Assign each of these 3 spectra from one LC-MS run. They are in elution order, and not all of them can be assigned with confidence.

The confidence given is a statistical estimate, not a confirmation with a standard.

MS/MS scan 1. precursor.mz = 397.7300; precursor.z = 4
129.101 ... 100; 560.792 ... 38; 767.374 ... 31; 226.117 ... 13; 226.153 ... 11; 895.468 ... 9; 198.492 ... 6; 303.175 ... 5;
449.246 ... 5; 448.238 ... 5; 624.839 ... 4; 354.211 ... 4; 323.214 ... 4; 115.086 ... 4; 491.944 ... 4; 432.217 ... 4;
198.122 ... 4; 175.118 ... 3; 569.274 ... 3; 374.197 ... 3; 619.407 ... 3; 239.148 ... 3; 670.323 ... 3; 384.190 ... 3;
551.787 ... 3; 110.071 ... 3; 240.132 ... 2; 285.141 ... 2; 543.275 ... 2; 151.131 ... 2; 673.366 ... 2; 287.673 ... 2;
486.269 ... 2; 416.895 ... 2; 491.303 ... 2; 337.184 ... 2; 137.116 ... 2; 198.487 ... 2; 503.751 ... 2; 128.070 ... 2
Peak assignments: [(175.118, "y1+"), (303.175, "y2+"), (432.217, "y3+"), (569.274, "y4+"), (285.141, "y4++"), (670.323, "y5+"), (767.374, "y6+"), (384.190, "y6++"), (895.468, "y7+"), (448.238, "y7++"), (560.792, "y9++"), (374.197, "y9+++"), (624.839, "y10++"), (416.895, "y10+++"), (673.366, "y11++"), (449.246, "y11+++"), (337.184, "y11++++"), (491.944, "y12+++"), (503.751, "y8-NH3++"), (551.787, "y9-H2O++"), (198.122, "int(PQ-CO)"), (226.117, "int(PQ)"), (226.153, "int(KP)"), (354.211, "int(KPQ)"), (110.071, "Imm-H")]
Call: IKPKPQKPTHEQR with an M+1 precursor, probability 0.90
Source protein: Insulin receptor substrate 4 (IRS4, O14654); Protein positions: 901-913; Taxon: Homo sapiens; Order taken from the database: P5-Q6

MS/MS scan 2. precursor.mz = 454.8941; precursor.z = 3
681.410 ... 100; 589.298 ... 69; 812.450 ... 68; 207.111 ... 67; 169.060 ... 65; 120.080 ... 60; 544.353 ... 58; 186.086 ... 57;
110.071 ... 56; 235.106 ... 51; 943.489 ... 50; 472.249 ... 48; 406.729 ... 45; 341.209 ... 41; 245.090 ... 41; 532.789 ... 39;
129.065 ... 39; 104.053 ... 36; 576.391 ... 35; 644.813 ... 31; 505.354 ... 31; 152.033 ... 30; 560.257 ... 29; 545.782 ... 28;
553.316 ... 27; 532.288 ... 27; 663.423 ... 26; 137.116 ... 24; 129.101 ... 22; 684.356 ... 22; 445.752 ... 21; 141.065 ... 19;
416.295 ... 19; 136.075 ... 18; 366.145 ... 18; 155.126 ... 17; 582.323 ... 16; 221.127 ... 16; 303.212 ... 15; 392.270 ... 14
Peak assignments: [(303.212, "y2+"), (416.295, "y3+"), (544.353, "y4+"), (681.410, "y5+"), (341.209, "y5++"), (812.450, "y6+"), (406.729, "y6++"), (943.489, "y7+"), (472.249, "y7++"), (545.782, "y8++"), (589.298, "y9++"), (186.086, "b2+"), (129.101, "y1-H2O+"), (644.813, "y10-NH3++"), (169.060, "b2-NH3+"), (207.111, "int(SF-CO)"), (235.106, "int(SF)"), (366.145, "int(SFM)"), (104.053, "Imm-M"), (110.071, "Imm-H"), (120.080, "Imm-F")]
Call: GQSFMMHQIRK, probability 0.99
Source protein: Pseudouridylate synthase 1 homolog (PUS1, Q9Y606); Protein positions: 286-296; Taxon: Homo sapiens; Order taken from the database: G1-Q2, R10-K11

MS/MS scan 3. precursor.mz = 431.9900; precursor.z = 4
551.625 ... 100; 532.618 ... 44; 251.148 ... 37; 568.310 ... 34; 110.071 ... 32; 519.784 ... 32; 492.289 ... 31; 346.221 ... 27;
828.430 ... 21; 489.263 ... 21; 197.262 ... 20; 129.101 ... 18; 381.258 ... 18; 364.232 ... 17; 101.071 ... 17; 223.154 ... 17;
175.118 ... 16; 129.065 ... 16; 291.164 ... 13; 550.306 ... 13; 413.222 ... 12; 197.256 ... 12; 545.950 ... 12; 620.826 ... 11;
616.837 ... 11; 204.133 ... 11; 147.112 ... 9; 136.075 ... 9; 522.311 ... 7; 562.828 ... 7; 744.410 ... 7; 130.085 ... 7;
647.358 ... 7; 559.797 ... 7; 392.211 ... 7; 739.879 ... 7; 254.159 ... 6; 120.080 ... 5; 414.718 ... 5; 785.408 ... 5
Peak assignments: [(147.112, "y1+"), (204.133, "y2+"), (291.164, "y3+"), (392.211, "y4+"), (489.263, "y5+"), (785.408, "y8+"), (519.784, "y10++"), (568.310, "y11++"), (616.837, "y12++"), (251.148, "b2+"), (364.232, "b3+"), (492.289, "b4+"), (129.101, "y1-H2O+"), (130.085, "y1-NH3+"), (559.797, "y11-NH3++"), (346.221, "b3-H2O+"), (223.154, "a2+"), (254.159, "int(PR)"), (550.306, "int(PRPAQ)"), (647.358, "int(PPRPAQ)"), (101.071, "Imm-Q"), (110.071, "Imm-H")]
Call: HLLQPPPRPAQPTSGK with an M+1 precursor, probability 0.75; or HLLQ(deam)PPPRPAQPTSGK, probability 0.10
Source protein: Integrator complex subunit 9 (INTS9, Q9NV88); Protein positions: 551-566; Taxon: Homo sapiens

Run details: In terms of species, the sample is from Homo sapiens. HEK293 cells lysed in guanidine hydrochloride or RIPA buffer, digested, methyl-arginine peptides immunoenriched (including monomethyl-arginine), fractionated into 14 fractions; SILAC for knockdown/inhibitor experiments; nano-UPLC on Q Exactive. Recorded for this sample: strain: HEK293; material: cells; method: SILAC labelling; fraction: 06. Proteins were digested with trypsin. These are HCD spectra.